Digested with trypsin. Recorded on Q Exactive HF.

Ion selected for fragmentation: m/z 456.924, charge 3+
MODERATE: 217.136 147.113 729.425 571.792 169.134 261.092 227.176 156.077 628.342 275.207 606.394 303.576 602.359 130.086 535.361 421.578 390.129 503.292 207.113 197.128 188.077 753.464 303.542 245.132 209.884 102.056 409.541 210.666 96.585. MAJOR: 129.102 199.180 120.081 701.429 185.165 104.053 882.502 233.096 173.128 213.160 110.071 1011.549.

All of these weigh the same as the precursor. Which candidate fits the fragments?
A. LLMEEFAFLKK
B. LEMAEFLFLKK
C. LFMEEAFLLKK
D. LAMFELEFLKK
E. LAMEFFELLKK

LLMEEFAFLKK, labeled A.

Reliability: confident
Fragment assignments: 102.056 is imm E; 104.053 is imm M; 120.081 is imm F; 129.102 is y1-H2O; 130.086 is y1-NH3; 147.113 is y1; 199.180 is a2; 217.136 is LM-CO internal; 227.176 is b2; 233.096 is ME-CO internal; 245.132 is LM internal; 261.092 is ME internal; 275.207 is y2; 390.129 is MEE internal; 535.361 is y4; 571.792 is y9²⁺; 606.394 is y5; 628.342 is y10²⁺; 753.464 is y6; 882.502 is y7; 1011.549 is y8